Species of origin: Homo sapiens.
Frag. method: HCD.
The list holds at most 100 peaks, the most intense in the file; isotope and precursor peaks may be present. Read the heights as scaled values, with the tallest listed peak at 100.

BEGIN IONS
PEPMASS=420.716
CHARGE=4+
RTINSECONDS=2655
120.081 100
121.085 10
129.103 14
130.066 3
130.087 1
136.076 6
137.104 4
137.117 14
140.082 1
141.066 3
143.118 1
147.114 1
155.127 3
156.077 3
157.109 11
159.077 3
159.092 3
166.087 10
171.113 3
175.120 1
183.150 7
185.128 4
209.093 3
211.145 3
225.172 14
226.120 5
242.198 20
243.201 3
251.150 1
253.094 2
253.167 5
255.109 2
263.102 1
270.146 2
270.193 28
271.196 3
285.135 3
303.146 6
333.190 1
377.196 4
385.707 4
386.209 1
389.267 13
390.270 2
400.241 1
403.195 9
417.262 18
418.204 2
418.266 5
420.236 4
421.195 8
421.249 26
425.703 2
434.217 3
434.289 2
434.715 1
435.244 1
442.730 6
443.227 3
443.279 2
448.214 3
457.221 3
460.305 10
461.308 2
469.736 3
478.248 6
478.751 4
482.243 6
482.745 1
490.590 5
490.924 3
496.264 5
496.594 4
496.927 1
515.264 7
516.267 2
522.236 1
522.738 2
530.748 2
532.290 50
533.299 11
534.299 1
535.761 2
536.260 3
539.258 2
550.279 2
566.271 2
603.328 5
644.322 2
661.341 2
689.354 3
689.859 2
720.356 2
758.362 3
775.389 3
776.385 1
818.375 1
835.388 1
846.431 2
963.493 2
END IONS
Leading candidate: RLFDANKDRFNHF (prob. 99%)
Modified residues: none
Chemical formula: C76H110N24O20
Calculated mass: 1678.8328 Da
Bonds covered: 9 of 12
Observed mass: 1678.835 Da
Order taken from the database: R1-L2, R9-N11
Fragment annotation: immonium F at 120.081; immonium F 13C at 121.085; y1+ at 166.087; a2+ at 242.198; a2+ 13C at 243.201; b2-NH3+ at 253.167; int(FD) at 263.102; b2+ at 270.193; b2+ 13C at 271.196; y2-H2O+ at 285.135; y2+ at 303.146; a3+ at 389.267; a3+ 13C at 390.270; b3-NH3+ at 400.241; b3+ at 417.262; y6++ at 418.204; b3+ 13C at 418.266; y7++ at 482.243; y7++ 13C at 482.745; b4-NH3+ at 515.264; b4-NH3+ 13C at 516.267; y8-NH3++ at 530.748; b4+ at 532.290; y8++ at 539.258; b9-NH3++ at 550.279; y9-NH3++ at 566.271; b5+ at 603.328; b11++ at 689.354; b11++ 13C at 689.859; y5+ at 720.356; y6-NH3+ at 818.375; y6+ at 835.388; y7+ at 963.493